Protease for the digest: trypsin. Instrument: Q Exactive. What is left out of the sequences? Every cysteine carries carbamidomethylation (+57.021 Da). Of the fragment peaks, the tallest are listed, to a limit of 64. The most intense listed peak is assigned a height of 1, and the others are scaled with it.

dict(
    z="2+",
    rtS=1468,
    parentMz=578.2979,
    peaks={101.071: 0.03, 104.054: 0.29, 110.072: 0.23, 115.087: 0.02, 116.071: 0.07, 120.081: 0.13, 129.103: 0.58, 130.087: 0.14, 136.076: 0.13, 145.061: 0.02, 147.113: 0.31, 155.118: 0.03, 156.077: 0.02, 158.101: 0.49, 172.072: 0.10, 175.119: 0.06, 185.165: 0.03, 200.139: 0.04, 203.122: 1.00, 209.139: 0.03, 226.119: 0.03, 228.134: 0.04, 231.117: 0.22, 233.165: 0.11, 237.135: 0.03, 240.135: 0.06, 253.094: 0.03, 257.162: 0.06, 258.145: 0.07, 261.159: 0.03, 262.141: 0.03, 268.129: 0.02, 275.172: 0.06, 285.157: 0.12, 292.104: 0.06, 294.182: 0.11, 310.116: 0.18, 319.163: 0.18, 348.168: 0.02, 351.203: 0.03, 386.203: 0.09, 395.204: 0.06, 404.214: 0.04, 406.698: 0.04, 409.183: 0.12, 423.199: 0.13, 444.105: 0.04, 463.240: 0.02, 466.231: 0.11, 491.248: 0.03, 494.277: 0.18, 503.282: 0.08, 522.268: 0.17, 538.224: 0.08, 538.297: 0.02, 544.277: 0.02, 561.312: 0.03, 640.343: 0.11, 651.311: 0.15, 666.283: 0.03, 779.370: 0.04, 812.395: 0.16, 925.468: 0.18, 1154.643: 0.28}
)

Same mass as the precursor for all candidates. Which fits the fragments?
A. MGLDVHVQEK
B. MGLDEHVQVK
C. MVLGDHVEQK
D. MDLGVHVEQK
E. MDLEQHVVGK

Pick C, MVLGDHVEQK.

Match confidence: 99%
Labelled peaks: 147.113 is y1 | 275.172 is y2 | 404.214 is y3 | 503.282 is y4 | 640.343 is y5 | 812.395 is y7 | 406.698 is y7++ | 925.468 is y8 | 463.240 is y8++ | 231.117 is b2 | 129.103 is y1-H2O | 130.087 is y1-NH3 | 257.162 is y2-H2O | 258.145 is y2-NH3 | 386.203 is y3-H2O | 203.122 is a2 | 209.139 is int. HV-CO | 237.135 is int. HV | 253.094 is int. DH | 310.116 is int. GDH | 409.183 is int. GDHV | 423.199 is int. LGDH | 101.071 is Q immonium | 104.054 is M immonium | 110.072 is H immonium